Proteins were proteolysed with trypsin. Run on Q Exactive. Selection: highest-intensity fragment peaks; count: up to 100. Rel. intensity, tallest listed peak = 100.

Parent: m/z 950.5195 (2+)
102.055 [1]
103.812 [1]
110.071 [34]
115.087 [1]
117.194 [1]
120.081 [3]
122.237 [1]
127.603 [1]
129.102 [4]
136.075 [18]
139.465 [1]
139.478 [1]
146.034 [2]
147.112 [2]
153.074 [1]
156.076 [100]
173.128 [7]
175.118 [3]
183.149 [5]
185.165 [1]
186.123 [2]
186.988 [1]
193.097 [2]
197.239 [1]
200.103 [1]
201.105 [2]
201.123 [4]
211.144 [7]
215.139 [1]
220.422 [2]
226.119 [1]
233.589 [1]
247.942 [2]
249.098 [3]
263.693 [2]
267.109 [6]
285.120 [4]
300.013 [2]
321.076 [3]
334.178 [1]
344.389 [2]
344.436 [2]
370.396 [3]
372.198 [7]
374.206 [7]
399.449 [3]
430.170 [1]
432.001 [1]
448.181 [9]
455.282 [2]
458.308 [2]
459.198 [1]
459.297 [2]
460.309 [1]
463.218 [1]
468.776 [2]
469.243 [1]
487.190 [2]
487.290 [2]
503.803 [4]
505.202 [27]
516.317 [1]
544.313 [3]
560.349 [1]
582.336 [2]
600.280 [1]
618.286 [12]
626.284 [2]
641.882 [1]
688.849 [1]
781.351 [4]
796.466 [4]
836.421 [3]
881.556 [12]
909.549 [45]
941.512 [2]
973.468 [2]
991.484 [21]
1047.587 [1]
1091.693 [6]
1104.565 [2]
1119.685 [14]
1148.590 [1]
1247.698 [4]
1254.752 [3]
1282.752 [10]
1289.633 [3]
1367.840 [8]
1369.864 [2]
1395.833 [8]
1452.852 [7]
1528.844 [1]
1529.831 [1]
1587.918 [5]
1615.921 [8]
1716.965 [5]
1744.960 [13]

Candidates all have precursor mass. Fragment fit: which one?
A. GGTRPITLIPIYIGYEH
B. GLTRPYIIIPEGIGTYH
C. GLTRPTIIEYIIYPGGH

A, which is GGTRPITLIPIYIGYEH.

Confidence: confident
Peak identities: 156.076 (y1), 285.120 (y2), 448.181 (y3), 505.202 (y4), 618.286 (y5), 781.351 (y6), 991.484 (y8), 1104.565 (y9), 1528.844 (y13), 372.198 (b4), 469.243 (b5), 582.336 (b6), 796.466 (b8), 909.549 (b9), 455.282 (b9 2+), 503.803 (b10 2+), 1119.685 (b11), 560.349 (b11 2+), 1282.752 (b12), 641.882 (b12 2+), 1395.833 (b13), 1452.852 (b14), 1615.921 (b15), 1744.960 (b16), 267.109 (y2-H2O), 430.170 (y3-H2O), 487.190 (y4-H2O), 600.280 (y5-H2O), 973.468 (y8-H2O), 881.556 (a9), 1091.693 (a11), 1254.752 (a12), 1367.840 (a13), 1587.918 (a15), 1716.965 (a16), 941.512 (p-H2O 2+), 183.149 (int PI-CO), 211.144 (int PI), 215.139 (int IT), 334.178 (int YIG), 374.206 (int PIY), 463.218 (int IGYE), 487.290 (int IPIY), 544.313 (int PIYIG), 102.055 (E immonium), 110.071 (H immonium), 136.075 (Y immonium)